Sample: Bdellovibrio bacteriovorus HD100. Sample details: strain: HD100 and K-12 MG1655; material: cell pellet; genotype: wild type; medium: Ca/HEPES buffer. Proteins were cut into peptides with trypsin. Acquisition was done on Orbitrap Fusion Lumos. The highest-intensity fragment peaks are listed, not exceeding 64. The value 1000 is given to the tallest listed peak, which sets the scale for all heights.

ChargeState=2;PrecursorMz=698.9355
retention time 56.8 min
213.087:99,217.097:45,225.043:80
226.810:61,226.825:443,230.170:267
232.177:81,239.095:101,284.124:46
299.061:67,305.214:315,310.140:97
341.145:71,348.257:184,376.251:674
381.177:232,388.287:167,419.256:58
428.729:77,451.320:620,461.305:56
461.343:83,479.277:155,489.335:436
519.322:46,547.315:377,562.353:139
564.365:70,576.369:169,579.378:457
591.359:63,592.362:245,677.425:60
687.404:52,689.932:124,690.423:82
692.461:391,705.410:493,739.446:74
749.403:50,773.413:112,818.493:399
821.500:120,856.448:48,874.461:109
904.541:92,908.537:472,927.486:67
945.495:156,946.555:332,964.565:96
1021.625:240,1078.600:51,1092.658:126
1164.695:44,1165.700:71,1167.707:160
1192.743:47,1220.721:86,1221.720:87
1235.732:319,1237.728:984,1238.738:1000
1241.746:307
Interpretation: [TMTpro]-AISELQK[TMTpro]
Posterior probability: 55%
Other possibilities: [TMTpro]-ALSEIQK[TMTpro] (30%); [TMTpro]-ALSELQK[TMTpro] (10%)
I/L variants: identical fragment masses.
Observed mass: 1395.856 Da
Interpreted peaks for the leading candidate: 376.251: b1; 451.320: y1; 705.410: b4; 908.537: y5; 579.378: y2; 489.335: b2; 818.493: b5; 692.461: y3; 946.555: b6; 305.214: tag ion; 1021.625: y6; 348.257: a1; 576.369: b3; 562.353: y2-NH3; 689.932: parent-H2O(2+); 821.500: y4; 461.343: a2; 690.423: parent-NH3(2+); 687.404: b4-H2O